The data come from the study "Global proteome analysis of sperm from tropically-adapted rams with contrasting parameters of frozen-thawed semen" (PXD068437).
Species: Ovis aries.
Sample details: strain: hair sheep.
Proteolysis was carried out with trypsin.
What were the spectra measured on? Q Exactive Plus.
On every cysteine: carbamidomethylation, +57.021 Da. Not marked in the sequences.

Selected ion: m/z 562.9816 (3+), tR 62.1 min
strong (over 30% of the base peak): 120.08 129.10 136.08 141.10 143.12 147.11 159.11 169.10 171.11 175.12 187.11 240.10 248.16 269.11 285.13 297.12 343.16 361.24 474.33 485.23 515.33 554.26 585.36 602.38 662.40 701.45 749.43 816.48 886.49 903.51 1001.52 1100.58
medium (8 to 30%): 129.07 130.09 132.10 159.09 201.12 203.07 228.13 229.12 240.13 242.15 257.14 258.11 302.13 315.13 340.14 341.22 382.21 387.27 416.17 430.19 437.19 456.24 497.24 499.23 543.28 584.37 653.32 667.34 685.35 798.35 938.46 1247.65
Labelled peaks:
147.11,y1+ +K
248.16,y2+ +T
361.24,y3+ +L
474.33,y4+ +L
602.38,y5+ +Q
701.45,y6+ +V
816.48,y7+ +D
903.51,y8+ +S
171.11,b2+ +AV
485.23,b5+ +EQG
685.35,b7+ +LS
129.10,y1-H2O+
130.09,y1-NH3+
584.37,y5-H2O+
585.36,y5-NH3+
886.49,y8-NH3+
667.34,b7-H2O+
143.12,a2+
297.12,int. EQG-H2O
302.13,int. VSD
315.13,int. EQG
341.22,int. VQL
343.16,int. DVQ
430.19,int. SDVQ
Interpretation: AVEQGLSVSDVQLLTK, probability 0.99
PTMs: none | Elemental formula: C73H127N19O26 | Monoisotopic mass: 1685.9200 Da | Mass error: +1.8 ppm | Explained intensity: 43% | Backbone bonds with an ion: 11 of 15 | Measured neutral mass: 1685.923 Da | Stretches of unproven order: A1-V2, E3-G5, L6-S7